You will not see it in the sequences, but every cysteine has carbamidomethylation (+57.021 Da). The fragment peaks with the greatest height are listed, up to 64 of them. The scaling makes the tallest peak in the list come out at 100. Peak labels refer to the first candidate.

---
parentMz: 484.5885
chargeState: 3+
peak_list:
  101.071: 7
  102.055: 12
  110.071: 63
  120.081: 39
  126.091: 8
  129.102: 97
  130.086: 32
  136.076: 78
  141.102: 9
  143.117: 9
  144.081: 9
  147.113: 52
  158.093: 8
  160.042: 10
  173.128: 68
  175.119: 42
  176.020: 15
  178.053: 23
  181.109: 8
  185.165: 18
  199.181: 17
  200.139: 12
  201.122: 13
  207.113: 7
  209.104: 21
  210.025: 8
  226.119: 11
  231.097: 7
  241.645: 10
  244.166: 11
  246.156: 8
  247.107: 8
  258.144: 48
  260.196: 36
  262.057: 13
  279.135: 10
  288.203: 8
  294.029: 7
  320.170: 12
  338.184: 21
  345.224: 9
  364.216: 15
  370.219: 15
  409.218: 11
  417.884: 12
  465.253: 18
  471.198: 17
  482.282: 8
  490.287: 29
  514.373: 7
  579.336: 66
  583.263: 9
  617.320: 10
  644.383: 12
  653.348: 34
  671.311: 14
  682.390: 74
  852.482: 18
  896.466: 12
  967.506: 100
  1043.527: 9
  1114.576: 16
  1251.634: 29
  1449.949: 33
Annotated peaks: 147.113 y1 | 260.196 y2 | 490.287 y4 | 653.348 y5 | 896.466 y7 | 1043.527 y8 | 1114.576 y9 | 1251.634 y10 | 417.884 y10³⁺ | 201.122 b2 | 338.184 b3 | 409.218 b4 | 671.311 b6 | 129.102 y1-H2O | 130.086 y1-NH3 | 617.320 y10-H2O²⁺ | 320.170 b3-H2O | 173.128 a2 | 471.198 int. HAFD | 102.055 Imm-E | 110.071 Imm-H | 120.081 Imm-F | 136.076 Imm-Y
Assignment: SLHAFDKYTELK, almost certain
Elemental formula: C67H102N16O20
Error: -1.3 ppm
Matched intensity: 49%
Bond coverage: 9 of 11

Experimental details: Enzyme: trypsin. The software merged each recognised isotope cluster into one peak at charge 1.